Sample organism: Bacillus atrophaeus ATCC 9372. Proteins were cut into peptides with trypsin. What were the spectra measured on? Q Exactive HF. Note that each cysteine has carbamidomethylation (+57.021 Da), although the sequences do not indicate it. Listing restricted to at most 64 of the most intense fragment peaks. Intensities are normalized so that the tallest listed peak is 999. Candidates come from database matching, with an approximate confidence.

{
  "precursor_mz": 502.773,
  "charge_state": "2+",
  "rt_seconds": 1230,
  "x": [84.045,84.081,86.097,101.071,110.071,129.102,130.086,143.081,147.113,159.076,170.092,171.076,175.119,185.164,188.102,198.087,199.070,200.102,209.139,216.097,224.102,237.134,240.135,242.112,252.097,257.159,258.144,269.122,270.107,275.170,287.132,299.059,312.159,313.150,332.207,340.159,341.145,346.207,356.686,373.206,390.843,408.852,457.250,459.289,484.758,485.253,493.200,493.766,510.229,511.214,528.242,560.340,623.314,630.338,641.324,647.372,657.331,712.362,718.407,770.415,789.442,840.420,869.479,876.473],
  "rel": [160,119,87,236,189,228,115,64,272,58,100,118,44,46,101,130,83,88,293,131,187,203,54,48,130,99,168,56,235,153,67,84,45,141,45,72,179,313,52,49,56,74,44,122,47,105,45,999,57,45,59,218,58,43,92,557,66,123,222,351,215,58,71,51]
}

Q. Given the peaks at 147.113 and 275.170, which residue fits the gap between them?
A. Spacing 128.057 -> glutamine (Q), residue mass 128.059.

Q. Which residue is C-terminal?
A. K, that is, lysine.

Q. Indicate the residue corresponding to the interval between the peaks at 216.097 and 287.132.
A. Gap: 71.035 | Match: alanine (A) | Residue mass: 71.037

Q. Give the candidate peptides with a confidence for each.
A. QSAASTIAQK
Match confidence: very strong, 99%

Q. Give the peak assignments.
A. y1 (147.11), y2 (275.17), y3 (346.21), y4 (459.29), y5 (560.34), y6 (647.37), y7 (718.41), y8 (789.44), y9 (876.47), b2 (216.10), b3 (287.13), y1-18 (129.10), y1-17 (130.09), y2-18 (257.16), y2-17 (258.14), y6-17 (630.34), b2-18 (198.09), b2-17 (199.07), b3-18 (269.12), b3-17 (270.11), b4-18 (340.16), b4-17 (341.15), b6-18 (528.24), b7-18 (641.32), b8-18 (712.36), b9-18 (840.42), a1 (101.07), a2 (188.10), p-18^2 (493.77), int(AA) (143.08), int(SA) (159.08), int(AQ) (200.10), int(ASTI) (373.21), Imm-Q-17 (84.05), Imm-K-17 (84.08), Imm-L/I (86.10)

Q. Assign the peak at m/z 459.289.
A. m/z 459.289 = y4; the last 4 residues (IAQK), charge 1+.

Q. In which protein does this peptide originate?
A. Pyruvate dehydrogenase E1 component subunit alpha (BATR1942_05060, A0ABN3Z841), residues 216 to 225.

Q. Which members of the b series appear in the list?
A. b2 and b3.